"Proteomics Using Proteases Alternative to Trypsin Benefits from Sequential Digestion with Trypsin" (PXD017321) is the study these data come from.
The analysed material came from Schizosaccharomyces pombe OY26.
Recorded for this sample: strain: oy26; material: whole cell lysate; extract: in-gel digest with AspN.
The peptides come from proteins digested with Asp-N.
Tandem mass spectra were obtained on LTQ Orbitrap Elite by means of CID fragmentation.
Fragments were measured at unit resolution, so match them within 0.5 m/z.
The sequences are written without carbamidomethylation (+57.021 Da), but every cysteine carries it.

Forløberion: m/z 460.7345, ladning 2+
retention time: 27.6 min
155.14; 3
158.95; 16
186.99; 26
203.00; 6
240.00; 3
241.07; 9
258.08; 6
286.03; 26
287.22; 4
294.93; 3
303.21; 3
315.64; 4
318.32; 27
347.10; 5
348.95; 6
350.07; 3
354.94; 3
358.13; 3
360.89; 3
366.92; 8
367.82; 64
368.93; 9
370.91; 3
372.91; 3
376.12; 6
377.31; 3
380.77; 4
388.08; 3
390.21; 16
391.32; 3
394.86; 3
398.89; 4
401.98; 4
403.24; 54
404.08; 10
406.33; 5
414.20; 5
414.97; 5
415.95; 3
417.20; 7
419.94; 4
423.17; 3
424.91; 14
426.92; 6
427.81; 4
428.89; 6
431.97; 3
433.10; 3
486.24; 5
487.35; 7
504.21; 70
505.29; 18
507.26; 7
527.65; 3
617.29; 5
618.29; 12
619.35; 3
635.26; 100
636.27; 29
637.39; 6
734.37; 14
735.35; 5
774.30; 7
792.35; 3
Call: DAVMNSRK 99%
Modified residues: none | Molecular formula: C36H65N13O13S | Precursor mass error: -0.1 ppm | Backbone bonds with an ion: 7 of 7 | Observed mass: 919.454 Da | Residues the ladder does not order: none
Peaks accounted for:
a2+	158.95
b2+	186.99
a3+	258.08
b3+	286.03
y2+	303.21
y5++	318.32
y6++	367.82
y3+	390.21
y3+ isotope	391.32
y7++	403.24
b4+	417.20
y4-H2O+	486.24
y4+	504.21
y4+ isotope	505.29
y5-H2O+	617.29
b6+ or y5-NH3+	618.29
y5+	635.26
y5+ isotope	636.27
y6+	734.37
y6+ isotope	735.35
b7+	774.30